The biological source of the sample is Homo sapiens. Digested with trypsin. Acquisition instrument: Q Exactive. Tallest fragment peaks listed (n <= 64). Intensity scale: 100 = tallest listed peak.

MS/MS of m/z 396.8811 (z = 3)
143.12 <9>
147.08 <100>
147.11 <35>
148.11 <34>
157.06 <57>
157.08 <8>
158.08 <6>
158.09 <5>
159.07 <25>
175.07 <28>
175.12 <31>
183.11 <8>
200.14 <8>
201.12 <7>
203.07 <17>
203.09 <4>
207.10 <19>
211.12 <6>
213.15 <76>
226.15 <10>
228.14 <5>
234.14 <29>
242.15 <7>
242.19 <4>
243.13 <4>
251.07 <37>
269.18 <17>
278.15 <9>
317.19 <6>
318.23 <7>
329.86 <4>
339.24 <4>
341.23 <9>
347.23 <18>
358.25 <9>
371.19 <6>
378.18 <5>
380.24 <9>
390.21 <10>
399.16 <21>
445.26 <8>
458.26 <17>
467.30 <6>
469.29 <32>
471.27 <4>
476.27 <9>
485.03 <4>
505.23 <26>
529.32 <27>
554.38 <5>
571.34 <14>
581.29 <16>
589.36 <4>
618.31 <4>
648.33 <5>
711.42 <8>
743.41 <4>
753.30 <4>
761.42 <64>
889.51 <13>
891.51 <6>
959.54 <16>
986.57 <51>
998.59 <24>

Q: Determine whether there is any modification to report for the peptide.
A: Negative.

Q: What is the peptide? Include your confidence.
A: SDPKLQELMK - 99%

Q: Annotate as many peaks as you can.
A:
- y(6), 761.42
- y(8), 986.57
- y(1), 147.11
- a(2), 175.07
- b(2), 203.07
- y(7), 889.51
- y(2), 278.15
- y(7)(2+), 445.26
- LQE internal, 371.19
- y(5), 648.33
- y(6)-H2O, 743.41
- PKL internal, 339.24

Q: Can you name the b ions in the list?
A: b2.

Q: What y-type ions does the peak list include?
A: y1, y2, y5, y6, y7 and y8.

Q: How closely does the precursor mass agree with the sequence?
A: Calc. m/z 396.8813, error -0.5 ppm.